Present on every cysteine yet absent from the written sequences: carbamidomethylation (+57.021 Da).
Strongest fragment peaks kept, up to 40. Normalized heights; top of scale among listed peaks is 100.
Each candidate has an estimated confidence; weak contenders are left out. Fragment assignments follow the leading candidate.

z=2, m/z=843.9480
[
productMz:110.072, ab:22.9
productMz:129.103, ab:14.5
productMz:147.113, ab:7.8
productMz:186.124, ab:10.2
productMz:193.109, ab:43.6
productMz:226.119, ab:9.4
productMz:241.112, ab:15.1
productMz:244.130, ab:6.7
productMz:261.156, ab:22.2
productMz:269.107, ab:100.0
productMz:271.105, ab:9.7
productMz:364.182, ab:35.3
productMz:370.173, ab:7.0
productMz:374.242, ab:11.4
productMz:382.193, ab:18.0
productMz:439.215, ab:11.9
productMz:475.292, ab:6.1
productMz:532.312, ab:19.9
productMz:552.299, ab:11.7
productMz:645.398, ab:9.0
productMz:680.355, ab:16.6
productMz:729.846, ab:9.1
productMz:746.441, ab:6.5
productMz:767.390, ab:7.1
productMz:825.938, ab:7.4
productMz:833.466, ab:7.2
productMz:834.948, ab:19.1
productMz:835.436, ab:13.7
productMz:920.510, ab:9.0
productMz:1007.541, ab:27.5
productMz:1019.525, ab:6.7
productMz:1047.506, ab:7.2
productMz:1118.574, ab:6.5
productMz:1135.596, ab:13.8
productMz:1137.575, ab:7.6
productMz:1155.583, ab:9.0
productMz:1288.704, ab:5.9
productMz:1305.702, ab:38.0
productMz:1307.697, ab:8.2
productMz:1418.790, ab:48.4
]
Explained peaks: 147.113: y1, 261.156: y2, 374.242: y3, 475.292: y4, 532.312: y5, 645.398: y6, 746.441: y7, 833.466: y8, 920.510: y9, 1007.541: y10, 1135.596: y11, 1305.702: y13, 1418.790: y14, 269.107: b2, 382.193: b3, 439.215: b4, 552.299: b5, 680.355: b6, 767.390: b7, 1155.583: b11, 129.103: y1-H2O, 244.130: y2-NH3, 1118.574: y11-NH3, 364.182: b3-H2O, 1137.575: b11-H2O, 241.112: a2, 834.948: precursor-H2O++, 835.436: precursor-NH3++, 110.072: imm(H)
First choice: HMIGLQSSSTLGTLNK (confidence 0.99)
Elemental formula: C71H123N21O24S
Precursor error: +2.6 ppm
Intensity explained: 81%
Bonds covered: 14 of 15
Protein match: ATPase PAAT (PAAT, Q9H8K7)
Observed mass: 1685.881 Da
Residues whose order the peaks leave open: H1-M2

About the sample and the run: The sample under study is from Homo sapiens. enzyme=trypsin. The technique used to fragment the peptides was HCD.